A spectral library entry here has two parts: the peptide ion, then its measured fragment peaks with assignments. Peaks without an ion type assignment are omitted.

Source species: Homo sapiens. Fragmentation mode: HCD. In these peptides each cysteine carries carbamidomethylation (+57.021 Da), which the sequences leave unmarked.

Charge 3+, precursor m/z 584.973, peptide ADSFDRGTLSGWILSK
120.082 = 999 (immonium F)
129.103 = 224 (y1-H2O)
130.087 = 88 (y1-NH3)
147.113 = 136 (y1)
159.077 = 354 (a2)
159.093 = 369 (immonium W)
187.073 = 381 (b2)
199.182 = 236 (internal IL-CO)
201.125 = 72 (internal LS)
216.136 = 60 (y2-H2O)
227.177 = 104 (internal IL)
234.147 = 380 (y2)
244.110 = 63 (internal GW)
314.208 = 82 (internal ILS)
331.141 = 104 (internal SGW)
347.233 = 281 (y3)
460.317 = 142 (y4)
609.356 = 85 (y11^2)
646.394 = 104 (y5)
703.420 = 201 (y6)
740.404 = 188 (y13^2)
774.914 = 67 (y14-H2O^2)
775.415 = 97 (y14-NH3^2)
783.922 = 600 (y14^2)
790.452 = 374 (y7)
832.368 = 73 (b8-H2O)
841.434 = 203 (y15^2)
841.939 = 237 (y15^2 iso1)
850.378 = 162 (b8)
963.454 = 40 (b9)
1107.512 = 101 (b11)
Confidence: 99%

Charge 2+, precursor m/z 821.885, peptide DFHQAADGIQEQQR
110.072 = 470 (immonium H)
175.120 = 82 (y1)
266.126 = 359 (internal HQ)
285.136 = 142 (internal FH)
382.151 = 399 (b3-H2O)
400.164 = 653 (b3)
414.204 = 74 (y3-NH3)
431.238 = 94 (y3)
528.223 = 374 (b4)
560.284 = 91 (y4)
599.262 = 121 (b5)
670.293 = 88 (b6)
671.308 = 107 (y5-NH3)
688.346 = 251 (y5)
690.832 = 91 (y12^2)
801.437 = 91 (y6)
858.444 = 999 (y7)
973.471 = 408 (y8)
1044.516 = 520 (y9)
1115.546 = 841 (y10)
1226.588 = 276 (y11-NH3)
1243.610 = 278 (y11)
Confidence: 99%